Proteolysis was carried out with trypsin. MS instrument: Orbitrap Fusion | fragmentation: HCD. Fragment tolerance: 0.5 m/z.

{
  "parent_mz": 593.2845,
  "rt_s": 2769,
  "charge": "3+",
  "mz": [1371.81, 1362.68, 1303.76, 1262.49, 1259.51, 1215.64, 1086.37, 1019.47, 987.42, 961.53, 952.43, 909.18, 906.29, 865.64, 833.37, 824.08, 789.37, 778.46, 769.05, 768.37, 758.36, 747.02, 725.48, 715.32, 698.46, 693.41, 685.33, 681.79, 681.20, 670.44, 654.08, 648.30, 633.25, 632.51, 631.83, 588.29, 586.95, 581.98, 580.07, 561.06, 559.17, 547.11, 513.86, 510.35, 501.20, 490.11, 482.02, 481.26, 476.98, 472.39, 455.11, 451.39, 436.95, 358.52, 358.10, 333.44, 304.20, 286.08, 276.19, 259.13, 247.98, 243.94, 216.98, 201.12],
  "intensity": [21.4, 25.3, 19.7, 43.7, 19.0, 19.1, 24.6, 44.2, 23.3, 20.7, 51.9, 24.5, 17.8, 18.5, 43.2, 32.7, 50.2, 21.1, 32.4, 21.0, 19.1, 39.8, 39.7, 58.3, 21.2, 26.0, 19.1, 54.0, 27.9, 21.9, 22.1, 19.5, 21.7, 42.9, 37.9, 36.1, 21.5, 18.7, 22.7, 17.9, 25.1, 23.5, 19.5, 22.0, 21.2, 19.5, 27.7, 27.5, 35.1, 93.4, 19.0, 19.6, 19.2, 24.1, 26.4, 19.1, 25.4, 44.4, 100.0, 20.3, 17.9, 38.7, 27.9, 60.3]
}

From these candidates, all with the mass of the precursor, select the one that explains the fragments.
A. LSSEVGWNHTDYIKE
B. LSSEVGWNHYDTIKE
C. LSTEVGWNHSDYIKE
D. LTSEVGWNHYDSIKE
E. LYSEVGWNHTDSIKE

Select B (LSSEVGWNHYDTIKE). Matched b and y ion counts: 10 for A, 12 for B, 5 for C, 3 for D and 4 for E.

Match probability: 99%
Peak identities: y2 = 276.19, b2 = 201.12, y11^2 = 681.79, y13^2 = 789.37, y8 = 1019.47, y10 = 1262.49, y14^2 = 833.37, y10^2 = 631.83, y8^2 = 510.35, y6 = 768.37, y4 = 490.11